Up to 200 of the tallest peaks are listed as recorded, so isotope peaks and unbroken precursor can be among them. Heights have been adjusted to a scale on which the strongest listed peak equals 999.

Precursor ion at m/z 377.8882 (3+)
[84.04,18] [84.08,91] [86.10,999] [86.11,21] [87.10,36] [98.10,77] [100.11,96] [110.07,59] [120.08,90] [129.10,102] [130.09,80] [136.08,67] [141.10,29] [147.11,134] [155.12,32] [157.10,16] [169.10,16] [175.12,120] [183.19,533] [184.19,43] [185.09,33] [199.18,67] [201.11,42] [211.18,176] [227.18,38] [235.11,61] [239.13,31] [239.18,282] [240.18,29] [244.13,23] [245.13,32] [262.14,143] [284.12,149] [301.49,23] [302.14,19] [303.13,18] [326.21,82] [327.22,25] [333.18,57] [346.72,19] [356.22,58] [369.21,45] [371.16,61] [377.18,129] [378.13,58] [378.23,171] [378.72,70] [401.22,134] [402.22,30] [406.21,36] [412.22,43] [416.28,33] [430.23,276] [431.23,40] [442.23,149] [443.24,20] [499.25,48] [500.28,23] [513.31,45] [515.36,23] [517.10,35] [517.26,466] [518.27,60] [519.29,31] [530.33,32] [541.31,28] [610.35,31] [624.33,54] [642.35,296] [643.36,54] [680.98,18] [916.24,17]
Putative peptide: IIEYLVPER
How sure: 0.95
Other contenders: n/a
PTMs: none | Calculated monoisotopic mass: 1130.6336 Da | Matched intensity: 24% | Bond coverage: 4 of 8 | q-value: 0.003 | Protein match: Formimidoyltransferase-cyclodeaminase (FTCD, O95954) | Position in protein: 321-329 | Taxon: Homo sapiens
Explained peaks: 84.04 (immonium E-18), 86.10 (immonium L/I), 87.10 (immonium L/I iso1), 136.08 (immonium Y), 175.12 (y1), 199.18 (a2), 201.11 (y3^2), 227.18 (b2), 356.22 (b3), 401.22 (y3), 402.22 (y3 iso1)

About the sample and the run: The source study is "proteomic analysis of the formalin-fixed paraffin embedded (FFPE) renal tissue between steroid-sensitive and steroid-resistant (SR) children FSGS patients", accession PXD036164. Sample origin: Homo sapiens. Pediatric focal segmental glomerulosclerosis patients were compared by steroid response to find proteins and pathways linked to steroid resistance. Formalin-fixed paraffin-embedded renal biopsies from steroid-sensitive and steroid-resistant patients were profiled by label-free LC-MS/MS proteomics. The proteins were cleaved with trypsin. Instrument: Q Exactive HF (fragmentation by HCD).